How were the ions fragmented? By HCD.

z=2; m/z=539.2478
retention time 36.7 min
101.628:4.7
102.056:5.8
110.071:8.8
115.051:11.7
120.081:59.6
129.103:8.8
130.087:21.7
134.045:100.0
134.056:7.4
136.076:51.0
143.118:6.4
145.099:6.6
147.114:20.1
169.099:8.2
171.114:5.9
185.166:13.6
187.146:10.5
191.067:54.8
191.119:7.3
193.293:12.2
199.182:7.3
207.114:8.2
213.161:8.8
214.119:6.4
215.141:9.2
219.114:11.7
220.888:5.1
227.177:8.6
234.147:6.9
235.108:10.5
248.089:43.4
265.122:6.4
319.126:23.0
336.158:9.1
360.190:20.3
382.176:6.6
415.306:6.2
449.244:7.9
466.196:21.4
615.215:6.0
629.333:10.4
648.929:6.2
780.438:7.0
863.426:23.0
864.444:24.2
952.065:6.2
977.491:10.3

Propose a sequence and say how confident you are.
1) LTYAYFAGGD 99%

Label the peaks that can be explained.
{"y1": 134.045, "y2": 191.067, "y3": 248.089, "y4": 319.126, "y5": 466.196, "b2": 215.141, "b4": 449.244, "b3-H2O": 360.190, "a2": 187.146, "internal GG": 115.051, "internal FA-CO": 191.119, "internal YA-CO": 207.114, "internal FA": 219.114, "internal YA": 235.108, "internal TY": 265.122, "internal TYA": 336.158, "internal AYF": 382.176, "immonium F": 120.081, "immonium Y": 136.076}